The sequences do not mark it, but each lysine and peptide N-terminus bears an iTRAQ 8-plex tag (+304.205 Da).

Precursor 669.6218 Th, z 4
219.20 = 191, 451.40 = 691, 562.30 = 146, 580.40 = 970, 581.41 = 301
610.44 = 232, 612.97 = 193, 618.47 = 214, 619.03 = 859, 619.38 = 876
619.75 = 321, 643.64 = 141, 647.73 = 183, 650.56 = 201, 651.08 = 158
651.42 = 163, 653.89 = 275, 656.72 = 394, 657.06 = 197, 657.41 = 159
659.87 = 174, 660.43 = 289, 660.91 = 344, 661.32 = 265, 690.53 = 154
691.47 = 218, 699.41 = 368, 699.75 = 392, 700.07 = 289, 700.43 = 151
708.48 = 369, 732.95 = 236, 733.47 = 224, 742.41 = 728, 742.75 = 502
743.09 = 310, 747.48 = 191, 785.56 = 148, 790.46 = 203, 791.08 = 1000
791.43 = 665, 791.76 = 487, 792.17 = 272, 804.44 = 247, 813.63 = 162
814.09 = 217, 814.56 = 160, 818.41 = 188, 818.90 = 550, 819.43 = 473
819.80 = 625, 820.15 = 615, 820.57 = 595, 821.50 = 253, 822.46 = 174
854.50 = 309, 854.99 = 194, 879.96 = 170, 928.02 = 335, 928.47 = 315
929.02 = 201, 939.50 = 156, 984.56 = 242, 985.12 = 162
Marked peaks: 451.40 (y1), 580.40 (y2), 708.48 (y3), 879.96 (y9++), 618.47 (b3), 747.48 (b4), 804.44 (b5), 732.95 (b8++), 790.46 (b9++), 854.50 (b10++), 928.02 (b11++), 984.56 (b12++), 690.53 (y3-H2O), 691.47 (y3-NH3), 581.41 (y2 M+1)
Rank 1: AELEGLDKDQM[+15.9949]LQEK
Match confidence: confident
Theoretical neutral mass: 2674.4616 Da
Explained intensity: 23%
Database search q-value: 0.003
Observed mass: 2674.458 Da
Order not shown by the fragments: A1-L3, D7-K8

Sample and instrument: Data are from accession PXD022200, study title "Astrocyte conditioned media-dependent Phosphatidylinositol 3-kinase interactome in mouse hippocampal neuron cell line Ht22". The analysed material came from Mus musculus. Conditions of this sample: strain: Ht22; material: cells; extract: PI3K p85 immunoprecipitate; mixed channels: astrocyte conditioned media x3, cell-free media x3, blocking-peptide negative control. Protease: trypsin. Fragment spectra were generated by CID and measured on Orbitrap Fusion. Low-resolution MS/MS; allow 0.5 m/z on fragment masses.